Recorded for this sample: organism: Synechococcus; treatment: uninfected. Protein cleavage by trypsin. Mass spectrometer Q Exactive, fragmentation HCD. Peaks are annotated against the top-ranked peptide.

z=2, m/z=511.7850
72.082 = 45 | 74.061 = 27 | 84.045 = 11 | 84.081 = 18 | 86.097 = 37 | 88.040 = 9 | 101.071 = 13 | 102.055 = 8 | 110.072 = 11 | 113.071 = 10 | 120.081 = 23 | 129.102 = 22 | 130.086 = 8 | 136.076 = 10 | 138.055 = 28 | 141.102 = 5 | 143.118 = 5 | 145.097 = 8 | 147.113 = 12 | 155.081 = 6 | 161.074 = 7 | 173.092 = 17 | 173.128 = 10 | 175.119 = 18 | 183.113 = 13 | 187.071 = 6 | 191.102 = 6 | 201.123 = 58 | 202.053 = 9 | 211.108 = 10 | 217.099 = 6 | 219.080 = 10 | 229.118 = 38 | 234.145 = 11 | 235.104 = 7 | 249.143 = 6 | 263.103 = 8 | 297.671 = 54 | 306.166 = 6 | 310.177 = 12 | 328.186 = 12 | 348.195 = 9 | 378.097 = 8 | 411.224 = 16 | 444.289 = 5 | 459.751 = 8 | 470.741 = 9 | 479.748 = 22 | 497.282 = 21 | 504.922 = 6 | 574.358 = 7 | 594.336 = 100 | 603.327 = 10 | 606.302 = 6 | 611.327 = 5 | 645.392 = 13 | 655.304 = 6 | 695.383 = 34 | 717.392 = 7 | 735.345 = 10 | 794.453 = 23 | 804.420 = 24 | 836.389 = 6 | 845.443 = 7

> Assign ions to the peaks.
m/z 175.119: y1 +R
m/z 497.282: y4 +PPQ
m/z 249.143: y4^2
m/z 594.336: y5 +P
m/z 297.671: y5^2
m/z 695.383: y6 +T
m/z 348.195: y6^2
m/z 794.453: y7 +V
m/z 229.118: b2 +EV
m/z 328.186: b3 +V
m/z 211.108: b2-H2O
m/z 310.177: b3-H2O
m/z 411.224: b4-H2O
m/z 102.055: a1
m/z 201.123: a2
m/z 72.082: imm. V
m/z 74.061: imm. T
m/z 84.045: imm. E-H2O
m/z 101.071: imm. Q

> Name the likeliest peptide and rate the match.
EVVTPPPQR
Probability correct: 0.99

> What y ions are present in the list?
y1, y4, y5, y6 and y7.